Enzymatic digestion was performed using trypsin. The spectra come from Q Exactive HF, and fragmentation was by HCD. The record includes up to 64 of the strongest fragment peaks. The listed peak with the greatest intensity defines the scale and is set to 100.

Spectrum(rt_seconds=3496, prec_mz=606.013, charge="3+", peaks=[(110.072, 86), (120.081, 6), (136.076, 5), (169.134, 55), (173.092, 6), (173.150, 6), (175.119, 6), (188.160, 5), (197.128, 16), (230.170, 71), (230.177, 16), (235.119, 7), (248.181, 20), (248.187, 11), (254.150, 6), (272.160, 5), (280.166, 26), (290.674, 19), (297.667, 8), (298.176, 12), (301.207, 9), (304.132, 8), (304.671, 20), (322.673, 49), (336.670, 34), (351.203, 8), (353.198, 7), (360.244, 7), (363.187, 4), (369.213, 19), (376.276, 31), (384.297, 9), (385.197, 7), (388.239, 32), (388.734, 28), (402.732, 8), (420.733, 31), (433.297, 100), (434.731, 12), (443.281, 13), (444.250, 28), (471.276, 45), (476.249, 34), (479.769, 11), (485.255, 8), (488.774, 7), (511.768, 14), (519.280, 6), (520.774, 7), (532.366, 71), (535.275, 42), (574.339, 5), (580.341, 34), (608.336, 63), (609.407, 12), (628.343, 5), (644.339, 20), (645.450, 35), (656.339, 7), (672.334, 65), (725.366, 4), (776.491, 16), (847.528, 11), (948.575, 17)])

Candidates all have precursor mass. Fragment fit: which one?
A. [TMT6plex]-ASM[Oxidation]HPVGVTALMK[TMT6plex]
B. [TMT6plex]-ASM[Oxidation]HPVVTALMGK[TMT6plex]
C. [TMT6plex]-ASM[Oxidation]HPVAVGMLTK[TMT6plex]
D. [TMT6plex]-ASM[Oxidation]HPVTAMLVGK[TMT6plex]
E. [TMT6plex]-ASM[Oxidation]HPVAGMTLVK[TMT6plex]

Candidate D.

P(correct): 99%
Peak identities:
| m/z | ion |
|---|---|
| 110.07 | Imm-H |
| 169.13 | PV-CO internal |
| 173.09 | TA internal |
| 197.13 | PV internal |
| 230.17 | intact tag |
| 235.12 | HP internal |
| 254.15 | VTA-H2O internal |
| 272.16 | VTA internal |
| 280.17 | PVT-H2O internal |
| 298.18 | PVT internal |
| 301.21 | b1+ |
| 304.13 | TAM internal |
| 336.67 | b4++ |
| 360.24 | a2+ |
| 369.21 | PVTA internal |
| 376.28 | y1+ |
| 385.20 | b5++ |
| 388.24 | b2+ |
| 433.30 | y2+ |
| 434.73 | b6++ |
| 471.28 | b3-CH4SO+ |
| 476.25 | b7-H2O++ |
| 485.26 | b7++ |
| 511.77 | b8-H2O++ |
| 520.77 | b8++ |
| 532.37 | y3+ |
| 535.28 | b3+ |
| 608.34 | b4-CH4SO+ |
| 644.34 | a4+ |
| 645.45 | y4+ |
| 672.33 | b4+ |
| 776.49 | y5+ |
| 847.53 | y6+ |
| 948.58 | y7+ |